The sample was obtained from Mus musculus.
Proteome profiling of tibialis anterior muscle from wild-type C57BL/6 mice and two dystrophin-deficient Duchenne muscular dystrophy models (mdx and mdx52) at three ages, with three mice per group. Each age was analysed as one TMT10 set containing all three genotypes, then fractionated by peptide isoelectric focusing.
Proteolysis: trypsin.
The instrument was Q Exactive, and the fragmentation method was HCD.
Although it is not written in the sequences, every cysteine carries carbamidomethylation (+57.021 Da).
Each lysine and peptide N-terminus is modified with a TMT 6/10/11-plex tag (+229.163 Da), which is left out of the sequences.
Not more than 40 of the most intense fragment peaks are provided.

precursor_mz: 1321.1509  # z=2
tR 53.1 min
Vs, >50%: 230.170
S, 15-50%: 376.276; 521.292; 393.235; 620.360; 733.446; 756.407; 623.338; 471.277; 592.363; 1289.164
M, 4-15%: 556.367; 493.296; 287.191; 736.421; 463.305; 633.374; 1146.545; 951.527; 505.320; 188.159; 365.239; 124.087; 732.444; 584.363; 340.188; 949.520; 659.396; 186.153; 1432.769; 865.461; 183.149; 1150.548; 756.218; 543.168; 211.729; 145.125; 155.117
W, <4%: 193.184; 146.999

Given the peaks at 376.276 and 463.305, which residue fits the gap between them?
The residue mass of serine (S) is 87.032, which matches the gap of 87.029.

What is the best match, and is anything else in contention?
  GPSLGDTSSDELM[Oxidation]QLELCSK, 90%

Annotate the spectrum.
* 230.170 = whole tag
* 376.276 = y1
* 756.407 = b6
* 623.338 = y3
* 471.277 = b3
* 1289.164 = p-CH4SO++
* 556.367 = a4
* 287.191 = b1
* 736.421 = y4
* 463.305 = y2
* 1146.545 = b10
* 584.363 = b4
* 865.461 = y5

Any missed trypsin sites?
No missed cleavages.

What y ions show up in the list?
y1, y2, y3, y4 and y5.

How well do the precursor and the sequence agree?
The calculated m/z is 1321.1587, so the error is -5.9 ppm.